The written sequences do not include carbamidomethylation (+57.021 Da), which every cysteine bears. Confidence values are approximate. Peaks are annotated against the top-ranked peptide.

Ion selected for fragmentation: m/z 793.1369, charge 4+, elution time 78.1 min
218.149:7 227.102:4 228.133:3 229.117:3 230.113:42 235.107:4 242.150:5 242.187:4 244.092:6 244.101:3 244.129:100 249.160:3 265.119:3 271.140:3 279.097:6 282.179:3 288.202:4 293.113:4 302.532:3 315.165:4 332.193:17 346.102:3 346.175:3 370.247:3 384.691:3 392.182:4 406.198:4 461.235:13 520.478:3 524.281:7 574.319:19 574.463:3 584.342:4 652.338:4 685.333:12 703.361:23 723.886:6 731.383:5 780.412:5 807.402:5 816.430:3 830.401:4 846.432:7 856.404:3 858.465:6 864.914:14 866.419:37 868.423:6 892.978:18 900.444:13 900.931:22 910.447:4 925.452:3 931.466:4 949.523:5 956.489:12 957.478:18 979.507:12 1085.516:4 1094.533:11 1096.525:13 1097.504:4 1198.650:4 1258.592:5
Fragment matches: 218.149 = y2 +AK; 332.193 = y3 +N; 461.235 = y4 +E; 574.319 = y5 +L; 703.361 = y6 +E; 866.419 = y7 +Y; 979.507 = y8 +L; 1094.533 = y9 +D; 242.187 = b2 +KL; 370.247 = b3 +Q; 584.342 = b5 +VD; 846.432 = b7 +FD; 807.402 = b13(2+); 864.914 = b14(2+) +D; 900.444 = b15(2+) +A; 315.165 = y3-17; 856.404 = b14-17(2+); 392.182 = int. IYD; 406.198 = int. LYE
Suggested sequence: KLQVDFDKYM(+15.99)SELDAIYDLYELENAK
P(correct): 99%
Mods: oxidation on M10; Formula: C143H217N31O48S; Precursor error: -0.9 ppm; Intensity explained: 34%; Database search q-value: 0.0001; Protein: Carbonic anhydrase (CA, Q945G8); Residues: 254-279

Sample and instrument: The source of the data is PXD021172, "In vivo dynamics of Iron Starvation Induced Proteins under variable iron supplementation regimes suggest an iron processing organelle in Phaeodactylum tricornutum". The sample was taken from Phaeodactylum tricornutum. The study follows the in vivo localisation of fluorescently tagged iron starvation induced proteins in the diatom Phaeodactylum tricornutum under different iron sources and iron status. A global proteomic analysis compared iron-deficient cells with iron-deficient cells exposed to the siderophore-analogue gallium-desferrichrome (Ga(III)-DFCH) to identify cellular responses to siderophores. The sample: material: cells. Protease: trypsin. Acquisition instrument: Q Exactive Plus.